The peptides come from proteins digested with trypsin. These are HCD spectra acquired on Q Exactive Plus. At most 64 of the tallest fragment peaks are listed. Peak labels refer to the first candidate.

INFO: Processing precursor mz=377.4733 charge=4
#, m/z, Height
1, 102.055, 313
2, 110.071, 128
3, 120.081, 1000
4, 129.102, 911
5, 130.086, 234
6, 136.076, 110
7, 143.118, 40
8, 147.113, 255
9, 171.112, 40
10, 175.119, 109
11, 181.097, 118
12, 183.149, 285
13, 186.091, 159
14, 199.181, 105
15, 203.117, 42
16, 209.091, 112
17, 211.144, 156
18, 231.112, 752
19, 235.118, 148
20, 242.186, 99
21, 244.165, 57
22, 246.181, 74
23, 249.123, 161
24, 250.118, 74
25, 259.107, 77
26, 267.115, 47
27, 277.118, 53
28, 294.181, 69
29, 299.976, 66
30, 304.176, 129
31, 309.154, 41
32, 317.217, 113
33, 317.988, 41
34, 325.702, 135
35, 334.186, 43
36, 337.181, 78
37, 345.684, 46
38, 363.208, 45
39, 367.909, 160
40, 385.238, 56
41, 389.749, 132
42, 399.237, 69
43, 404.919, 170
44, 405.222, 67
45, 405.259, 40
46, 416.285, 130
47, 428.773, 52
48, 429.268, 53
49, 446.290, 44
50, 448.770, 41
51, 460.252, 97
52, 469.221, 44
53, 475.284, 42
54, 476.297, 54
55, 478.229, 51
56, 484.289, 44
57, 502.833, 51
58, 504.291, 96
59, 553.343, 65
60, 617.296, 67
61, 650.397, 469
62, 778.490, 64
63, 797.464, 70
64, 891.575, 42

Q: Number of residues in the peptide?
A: 13 amino acid residues.

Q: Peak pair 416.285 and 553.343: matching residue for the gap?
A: Difference 137.058, in line with histidine (H) (residue mass 137.059).

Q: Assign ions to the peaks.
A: y(1) = 147.11, y(2) = 246.18, y(3) = 317.22, y(4) = 416.29, y(5) = 553.34, y(6) = 650.40, y(6)²⁺ = 325.70, y(7) = 778.49, y(7)²⁺ = 389.75, y(8) = 891.58, y(8)²⁺ = 446.29, y(9)²⁺ = 502.83, y(10)³⁺ = 367.91, b(2) = 277.12, y(1)-H2O = 129.10, y(1)-NH3 = 130.09, b(2)-H2O = 259.11, a(1) = 102.06, a(2) = 249.12, internal VA-CO = 143.12, internal VA = 171.11, internal PL-CO = 183.15, internal PL = 211.14, internal PH = 235.12, internal LK = 242.19, internal PHV = 334.19, internal PHVA = 405.22, internal LKPH = 476.30, internal PHVAV = 504.29, H immonium = 110.07, F immonium = 120.08

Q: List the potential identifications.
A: EFEPLLKPHVAVK (secure)

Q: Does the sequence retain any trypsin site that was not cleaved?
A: No.